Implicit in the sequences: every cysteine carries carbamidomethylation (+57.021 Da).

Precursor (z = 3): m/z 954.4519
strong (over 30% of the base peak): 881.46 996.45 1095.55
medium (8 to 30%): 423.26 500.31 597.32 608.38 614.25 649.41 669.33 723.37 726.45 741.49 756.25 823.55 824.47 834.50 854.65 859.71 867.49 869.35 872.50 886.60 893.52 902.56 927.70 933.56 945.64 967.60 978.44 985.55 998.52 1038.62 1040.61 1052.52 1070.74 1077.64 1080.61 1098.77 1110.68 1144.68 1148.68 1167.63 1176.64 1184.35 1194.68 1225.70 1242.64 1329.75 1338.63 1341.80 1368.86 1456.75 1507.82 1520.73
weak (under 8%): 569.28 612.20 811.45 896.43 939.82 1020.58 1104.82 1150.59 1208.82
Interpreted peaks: {"y5": 608.38, "y6 +D": 723.37, "y7 +T": 824.47, "y8 +G": 881.46, "y9 +D": 996.45, "y10 +V": 1095.55, "y11 +V": 1194.68, "y12 +F": 1341.80, "y13 +D": 1456.75, "b6": 614.25, "b8 +EE": 872.50, "b9 +L": 985.55, "b10 +I": 1098.77, "b12 +SG": 1242.64, "b14 +YD": 1520.73, "b15++ +F": 834.50, "b17++ +VV": 933.56, "y9-H2O": 978.44, "y11-H2O": 1176.64, "b6-NH3": 597.32, "b9-H2O": 967.60, "b10-H2O": 1080.61, "b11-H2O": 1167.63, "b12-NH3": 1225.70}
What it could be:
1) VTADNIEELISGYDFVVDGTDNFATR (99%)
PTMs: none | Formula: C125H189N31O46 | Monoisotopic mass: 2860.3403 Da | Intensity explained: 59% | Precursor neutral mass: 2860.334 Da

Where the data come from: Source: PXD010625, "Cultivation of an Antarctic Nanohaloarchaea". Sample conditions: run type: fraction series; organism: Candidatus Nanohaloarchaeum antarcticus with Halorubrum lacusprofundi (enrichment co-culture); material: cells (whole cell protein extract); extract: SDS-PAGE gel slice, in-gel trypsin digest; fraction: gel slice 52-95 kDa. Proteolytic enzyme: trypsin. Instrument = Orbitrap Fusion Lumos. The fragment scans are low resolution (about ±0.5 m/z).